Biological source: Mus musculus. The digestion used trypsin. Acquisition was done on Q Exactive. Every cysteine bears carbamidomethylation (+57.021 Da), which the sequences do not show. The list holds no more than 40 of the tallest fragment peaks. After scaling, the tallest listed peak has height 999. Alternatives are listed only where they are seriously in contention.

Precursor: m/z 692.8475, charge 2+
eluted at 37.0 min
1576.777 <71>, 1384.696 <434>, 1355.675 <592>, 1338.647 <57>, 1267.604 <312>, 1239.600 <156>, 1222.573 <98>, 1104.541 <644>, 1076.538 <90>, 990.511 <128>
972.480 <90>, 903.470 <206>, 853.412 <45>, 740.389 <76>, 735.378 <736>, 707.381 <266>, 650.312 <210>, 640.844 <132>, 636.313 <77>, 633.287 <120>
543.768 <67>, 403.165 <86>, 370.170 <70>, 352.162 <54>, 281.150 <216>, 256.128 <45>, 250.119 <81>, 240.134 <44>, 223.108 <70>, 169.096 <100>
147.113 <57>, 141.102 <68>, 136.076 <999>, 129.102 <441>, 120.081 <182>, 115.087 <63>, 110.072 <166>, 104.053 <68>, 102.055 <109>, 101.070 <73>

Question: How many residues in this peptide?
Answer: Residues: 13.

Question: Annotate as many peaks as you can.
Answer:
- y2, 281.150
- y6, 650.312
- b6, 636.313
- b7, 735.378
- b9, 903.470
- b10, 990.511
- b11, 1104.541
- b12, 1267.604
- y6-NH3, 633.287
- b10-H2O, 972.480
- b11-H2O^2, 543.768
- a2, 223.108
- a7, 707.381
- internal PA-CO, 141.102
- internal PA, 169.096
- internal PAS, 256.128
- internal PASN, 370.170
- immonium Y, 136.076

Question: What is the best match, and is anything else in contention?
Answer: YSAARSVPASNYV
P(correct): 0.99

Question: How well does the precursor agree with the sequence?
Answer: The calculated m/z equals 692.8464; accordingly, the error equals +1.6 ppm.

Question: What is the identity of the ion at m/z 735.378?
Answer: The ion b7 gives the peak at m/z 735.378; it corresponds to the first 7 residues (YSAARSV), charge 1+.

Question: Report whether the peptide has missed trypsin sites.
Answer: The sequence shows 1: after R5.